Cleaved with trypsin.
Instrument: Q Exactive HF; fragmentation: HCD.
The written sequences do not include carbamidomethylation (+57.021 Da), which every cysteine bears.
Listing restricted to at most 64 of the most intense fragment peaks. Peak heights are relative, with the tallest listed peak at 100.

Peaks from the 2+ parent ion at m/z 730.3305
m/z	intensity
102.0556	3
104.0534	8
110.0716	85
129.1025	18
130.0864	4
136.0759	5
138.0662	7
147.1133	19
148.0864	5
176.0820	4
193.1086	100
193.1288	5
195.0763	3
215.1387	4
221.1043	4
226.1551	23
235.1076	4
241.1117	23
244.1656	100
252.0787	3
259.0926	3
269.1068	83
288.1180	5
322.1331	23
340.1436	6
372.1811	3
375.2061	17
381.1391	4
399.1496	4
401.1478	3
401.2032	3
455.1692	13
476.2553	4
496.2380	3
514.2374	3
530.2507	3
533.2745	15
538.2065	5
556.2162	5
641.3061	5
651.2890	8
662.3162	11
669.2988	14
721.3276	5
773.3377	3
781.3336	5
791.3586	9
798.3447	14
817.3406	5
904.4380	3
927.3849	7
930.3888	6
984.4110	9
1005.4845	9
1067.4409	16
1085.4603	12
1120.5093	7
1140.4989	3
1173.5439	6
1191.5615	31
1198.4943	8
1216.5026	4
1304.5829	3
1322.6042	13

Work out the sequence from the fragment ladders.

Precursor: m/z 730.3305; charge: 2+; neutral mass: 1458.646 Da.

For the y series, read from the C-terminus and start from water plus a proton (19.018):
y1 147.1133: +128.0955 = K
y2 244.1656: +97.0523 = P
y3 375.2061: +131.0405 = M
y4 476.2553: +101.0492 = T
y5 533.2745: +57.0192 = G
y6 662.3162: +129.0417 = E
y7 791.3586: +129.0424 = E
y8 904.4380: +113.0794 = L/I
y9 1005.4845: +101.0465 = T
y10 1120.5093: +115.0248 = D
y11 1191.5615: +71.0522 = A
y12 1322.6042: +131.0427 = M
Delta (MH+ - last y): 137.05 = H

The b series goes from the N-terminus, and its starting value is a proton (1.007):
b2 269.1068: +268.0995 = perhaps H + M (order unknown)
b3 340.1436: +71.0368 = A
b4 455.1692: +115.0256 = D
b5 556.2162: +101.0470 = T
b6 669.2988: +113.0826 = L/I
b7 798.3447: +129.0459 = E
b8 927.3849: +129.0402 = E
b9 984.4110: +57.0261 = G
b10 1085.4603: +101.0493 = T
b11 1216.5026: +131.0423 = M
Subtracting water and the last b ion from MH+: 225.14 = perhaps K + P (order unknown)

The match is the peptide HMADTIEEGTMPK. Its calculated mass is 1458.648 Da. The steps do not tell L from I, so the letters chosen there are not shown by the ladders.

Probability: 99%
Assigned peaks: y1 (147.1133), y2 (244.1656), y3 (375.2061), y4 (476.2553), y5 (533.2745), y6 (662.3162), y7 (791.3586), y8 (904.4380), y9 (1005.4845), y10 (1120.5093), y11 (1191.5615), y12 (1322.6042), b2 (269.1068), b3 (340.1436), b4 (455.1692), b5 (556.2162), b6 (669.2988), b7 (798.3447), b8 (927.3849), b9 (984.4110), b10 (1085.4603), b11 (1216.5026), y1-H2O (129.1025), y1-NH3 (130.0864), y2-H2O (226.1551), y7-H2O (773.3377), y11-H2O (1173.5439), y12-H2O (1304.5829), b3-H2O (322.1331), b5-H2O (538.2065), b6-H2O (651.2890), b10-H2O (1067.4409), b11-H2O (1198.4943), a2 (241.1117), a6 (641.3061), precursor-H2O(2+) (721.3276), int TI (215.1387), int EE (259.0926), int ADT (288.1180), int ADTI (401.2032), E immonium (102.0556), M immonium (104.0534), H immonium (110.0716)